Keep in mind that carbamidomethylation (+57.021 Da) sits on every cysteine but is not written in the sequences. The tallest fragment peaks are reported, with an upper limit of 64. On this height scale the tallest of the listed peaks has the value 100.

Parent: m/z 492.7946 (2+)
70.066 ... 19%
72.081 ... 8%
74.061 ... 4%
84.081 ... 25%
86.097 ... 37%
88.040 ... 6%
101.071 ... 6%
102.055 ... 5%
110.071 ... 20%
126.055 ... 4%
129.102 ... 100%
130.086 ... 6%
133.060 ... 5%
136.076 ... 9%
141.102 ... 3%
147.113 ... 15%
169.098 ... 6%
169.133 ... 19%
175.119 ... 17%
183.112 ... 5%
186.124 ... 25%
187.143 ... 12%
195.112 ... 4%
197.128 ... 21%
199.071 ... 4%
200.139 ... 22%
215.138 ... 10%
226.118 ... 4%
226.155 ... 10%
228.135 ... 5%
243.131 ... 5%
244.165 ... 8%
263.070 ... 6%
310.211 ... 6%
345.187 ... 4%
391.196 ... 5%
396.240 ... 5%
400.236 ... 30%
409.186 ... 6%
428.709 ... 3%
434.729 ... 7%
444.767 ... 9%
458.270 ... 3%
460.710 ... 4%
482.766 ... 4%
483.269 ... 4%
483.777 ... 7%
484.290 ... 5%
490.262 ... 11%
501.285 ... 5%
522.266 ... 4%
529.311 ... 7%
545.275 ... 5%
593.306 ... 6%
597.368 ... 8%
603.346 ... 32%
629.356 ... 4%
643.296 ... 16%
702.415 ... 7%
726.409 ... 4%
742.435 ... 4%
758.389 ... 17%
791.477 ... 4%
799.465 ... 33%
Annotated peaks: Imm-P at 70.066, Imm-V at 72.081, Imm-K-NH3 at 84.081, Imm-L/I at 86.097, Imm-E at 102.055, b2-NH3 at 169.098, y1 at 175.119, b4-NH3²⁺ at 183.112, b2 at 186.124, PVI internal at 310.211, y3 at 391.196, y7²⁺ at 400.236, y4 at 490.262, y5 at 603.346, y6 at 702.415, y7 at 799.465
Peptide: GKPVIVSER
Probability: 0.99
Modified residues: none
Elemental formula: C43H77N13O13
Theoretical neutral mass: 983.5764 Da
Mass error: -1.8 ppm
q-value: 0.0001
Stretches of unproven order: G1-K2, S7-E8

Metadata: This one is from Nasonia vitripennis. Proteins were digested with trypsin. Analysis was carried out on Q Exactive HF.